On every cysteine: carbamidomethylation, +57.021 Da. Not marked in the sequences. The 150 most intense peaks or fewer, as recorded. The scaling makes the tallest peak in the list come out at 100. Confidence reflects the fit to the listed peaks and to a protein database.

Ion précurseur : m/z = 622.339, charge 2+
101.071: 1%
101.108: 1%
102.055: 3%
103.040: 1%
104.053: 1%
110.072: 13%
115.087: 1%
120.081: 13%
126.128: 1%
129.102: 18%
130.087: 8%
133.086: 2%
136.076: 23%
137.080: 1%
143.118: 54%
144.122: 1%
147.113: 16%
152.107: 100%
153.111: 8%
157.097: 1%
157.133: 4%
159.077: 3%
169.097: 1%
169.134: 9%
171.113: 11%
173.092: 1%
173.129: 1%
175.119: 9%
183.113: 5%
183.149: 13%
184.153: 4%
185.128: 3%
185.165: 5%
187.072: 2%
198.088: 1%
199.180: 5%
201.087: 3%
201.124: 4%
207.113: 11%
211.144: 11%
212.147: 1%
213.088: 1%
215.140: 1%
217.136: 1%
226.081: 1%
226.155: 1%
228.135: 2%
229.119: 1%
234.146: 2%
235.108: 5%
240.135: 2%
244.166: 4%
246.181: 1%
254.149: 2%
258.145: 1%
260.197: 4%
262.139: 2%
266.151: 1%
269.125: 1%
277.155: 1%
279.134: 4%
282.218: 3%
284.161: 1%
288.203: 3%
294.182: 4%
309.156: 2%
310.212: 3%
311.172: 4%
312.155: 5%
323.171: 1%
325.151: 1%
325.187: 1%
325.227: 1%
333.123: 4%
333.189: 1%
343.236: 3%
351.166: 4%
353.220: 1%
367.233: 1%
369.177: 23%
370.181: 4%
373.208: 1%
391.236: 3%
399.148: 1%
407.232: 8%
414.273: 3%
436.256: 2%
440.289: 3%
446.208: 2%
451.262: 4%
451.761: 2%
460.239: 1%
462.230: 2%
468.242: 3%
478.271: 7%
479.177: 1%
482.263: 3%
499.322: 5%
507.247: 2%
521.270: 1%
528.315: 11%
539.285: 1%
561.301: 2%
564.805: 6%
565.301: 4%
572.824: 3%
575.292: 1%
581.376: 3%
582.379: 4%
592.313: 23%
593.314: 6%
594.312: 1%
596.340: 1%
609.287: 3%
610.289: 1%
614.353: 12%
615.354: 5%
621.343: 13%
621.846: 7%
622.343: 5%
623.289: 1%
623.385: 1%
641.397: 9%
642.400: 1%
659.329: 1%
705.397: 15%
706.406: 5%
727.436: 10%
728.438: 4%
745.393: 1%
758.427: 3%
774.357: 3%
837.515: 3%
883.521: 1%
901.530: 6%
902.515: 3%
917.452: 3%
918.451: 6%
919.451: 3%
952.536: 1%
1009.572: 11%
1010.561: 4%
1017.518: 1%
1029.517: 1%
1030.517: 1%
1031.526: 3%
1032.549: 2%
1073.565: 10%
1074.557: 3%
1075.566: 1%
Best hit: GIGDK(+68.03)INAM(+15.99)LK 99%
Mods: crotonylation on K5 and oxidation on M9
Chemical formula: C54H94N14O17S
Theoretical neutral mass: 1242.6642 Da
Matched intensity: 37%
Bonds covered: 9 of 10
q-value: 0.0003
Measured neutral mass: 1242.663 Da
Stretches of unproven order: G1-I2
Annotated peaks: 101.11 [Imm-K]; 104.05 [Imm-M]; 129.10 [y1-H2O]; 130.09 [y1-NH3]; 143.12 [a2]; 144.12 [a2 M+1]; 147.11 [y1]; 171.11 [b2]; 228.14 [b3]; 260.20 [y2]; 325.15 [b4-H2O]; 333.12 [NAM(+15.99) internal]; 343.24 [y3-CH4SO]; 369.18 [GDK(+68.03) internal]; 370.18 [GDK(+68.03) internal M+1]; 407.23 [y3]; 414.27 [y4-CH4SO]; 446.21 [INAM(+15.99) internal]; 451.26 [y7++]; 451.76 [y7++ M+1]; 478.27 [y4]; 482.26 [IGDK(+68.03) internal]; 521.27 [b5-H2O]; 528.32 [y5-CH4SO]; 539.29 [b5]; 575.29 [y5-NH3]; 592.31 [y5]; 593.31 [y5 M+1]; 594.31 [y5 M+2]; 622.34 [precursor++]; 641.40 [y6-CH4SO]; 642.40 [y6-CH4SO M+1]; 705.40 [y6]; 706.41 [y6 M+1]; 837.52 [y7-CH4SO]; 1009.57 [y9-CH4SO]; 1073.57 [y9]

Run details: The biological source of the sample is Escherichia coli. Sample details: material: whole-cell protein; genotype: wild type; extract: crotonyl-lysine peptide enrichment. Proteolytic enzyme: trypsin. Instrument: Q Exactive, HCD.